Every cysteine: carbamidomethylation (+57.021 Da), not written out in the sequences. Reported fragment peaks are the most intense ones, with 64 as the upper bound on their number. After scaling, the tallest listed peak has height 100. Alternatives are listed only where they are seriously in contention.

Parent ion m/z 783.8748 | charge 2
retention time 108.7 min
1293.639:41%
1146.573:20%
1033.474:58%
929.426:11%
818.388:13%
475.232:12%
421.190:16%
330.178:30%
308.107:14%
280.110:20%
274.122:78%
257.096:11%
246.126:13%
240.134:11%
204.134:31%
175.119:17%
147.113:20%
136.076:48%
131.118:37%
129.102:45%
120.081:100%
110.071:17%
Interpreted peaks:
imm. F: 120.081
y1-H2O: 129.102
y1: 147.113
y2: 204.134
a2: 246.126
b2: 274.122
int. CF-CO: 280.110
int. CF: 308.107
b3: 421.190
y7: 818.388
y8-NH3: 929.426
y9: 1033.474
y10: 1146.573
y11: 1293.639
Interpretation: ICFLSQEENELGK
Conf.: 99%
PTMs: only the fixed ones | Elemental formula: C67H107N17O24S | Mass error: -2.9 ppm | Share of listed intensity explained: 73% | Neutral mass: 1565.735 Da

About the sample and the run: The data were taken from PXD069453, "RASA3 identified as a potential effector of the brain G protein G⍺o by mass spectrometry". The specimen is from Mus musculus. The sample: material: whole brain lysate immunoprecipitate; treatment: anti-Gαo IP, GTPγS; dose: 100 µM nucleotide; extract: gel plug in-gel tryptic digest. Digestion: trypsin. Instrument for these spectra: Q Exactive Plus.